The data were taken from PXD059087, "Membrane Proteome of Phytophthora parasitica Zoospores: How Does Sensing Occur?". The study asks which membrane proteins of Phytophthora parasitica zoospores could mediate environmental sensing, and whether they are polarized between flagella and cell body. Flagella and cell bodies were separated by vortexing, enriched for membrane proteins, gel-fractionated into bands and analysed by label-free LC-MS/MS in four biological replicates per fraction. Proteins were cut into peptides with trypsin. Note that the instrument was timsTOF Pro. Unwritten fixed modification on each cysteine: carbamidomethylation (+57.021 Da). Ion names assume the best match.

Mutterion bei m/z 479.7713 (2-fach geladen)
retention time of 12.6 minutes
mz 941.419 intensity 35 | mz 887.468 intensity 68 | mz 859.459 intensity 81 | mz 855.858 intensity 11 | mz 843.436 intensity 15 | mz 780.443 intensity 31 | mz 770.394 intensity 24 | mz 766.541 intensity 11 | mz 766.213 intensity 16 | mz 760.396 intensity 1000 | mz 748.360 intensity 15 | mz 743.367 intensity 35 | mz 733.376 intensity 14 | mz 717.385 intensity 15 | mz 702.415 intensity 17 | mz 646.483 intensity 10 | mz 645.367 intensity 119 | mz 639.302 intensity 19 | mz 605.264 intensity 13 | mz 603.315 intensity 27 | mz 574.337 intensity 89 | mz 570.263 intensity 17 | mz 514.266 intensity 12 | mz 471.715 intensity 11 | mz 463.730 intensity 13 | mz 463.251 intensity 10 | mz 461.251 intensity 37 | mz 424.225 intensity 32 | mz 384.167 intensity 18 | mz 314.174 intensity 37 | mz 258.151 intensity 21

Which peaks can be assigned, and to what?
461.251 y4, 574.337 y5, 645.367 y6, 760.396 y7, 859.459 y8, 314.174 b3, 258.151 y2-H2O, 743.367 y7-NH3

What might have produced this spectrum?
  VVDALNATR - 0.99

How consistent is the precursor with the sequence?
The m/z should be 479.7694 in theory, so the error is +3.9 ppm.

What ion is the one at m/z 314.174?
m/z 314.174 = b3; the first 3 residues (VVD), charge 1+.